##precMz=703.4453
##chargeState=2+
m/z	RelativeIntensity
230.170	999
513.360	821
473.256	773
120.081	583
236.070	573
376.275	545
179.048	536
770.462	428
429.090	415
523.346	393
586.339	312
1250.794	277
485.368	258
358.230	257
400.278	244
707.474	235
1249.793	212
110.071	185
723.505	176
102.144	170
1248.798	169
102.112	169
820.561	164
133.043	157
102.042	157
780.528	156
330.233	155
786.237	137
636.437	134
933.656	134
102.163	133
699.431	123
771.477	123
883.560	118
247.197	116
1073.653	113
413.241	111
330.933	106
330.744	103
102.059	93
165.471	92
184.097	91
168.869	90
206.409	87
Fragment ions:
m/z 376.275: y1 +K(+229.16)
m/z 523.346: y2 +F
m/z 636.437: y3 +I
m/z 707.474: y4 +A
m/z 820.561: y5 +L
m/z 358.230: b1 +(+229.16)-Q
m/z 473.256: b2 +D
m/z 586.339: b3 +I
m/z 699.431: b4 +L
m/z 770.462: b5 +A
m/z 883.560: b6 +I
m/z 330.233: a1
m/z 413.241: internal DILA
m/z 120.081: imm. F
m/z 230.170: tag ion
Putative peptide: (+229.16)-QDILAIFK(+229.16)
Conf.: confident, 99%
Next best: -
Modifications: a TMT 6/10/11-plex tag on the N-terminus and a TMT 6/10/11-plex tag on K8
Calculated mass: 1404.8746 Da
Mass error: +1.0 ppm
Backbone bonds with an ion: 7 of 7
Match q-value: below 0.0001

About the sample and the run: The analysed material came from Rattus norvegicus. Sample details: strain: INS-1E; material: cell lysate; medium: Krebs-Ringer bicarbonate HEPES buffer; multiplexed conditions: high glucose 16.7 mM and low glucose 2.5 mM at 5, 30 and 60 min. Protein cleavage by trypsin. Mass spectrometer: LTQ Orbitrap Elite.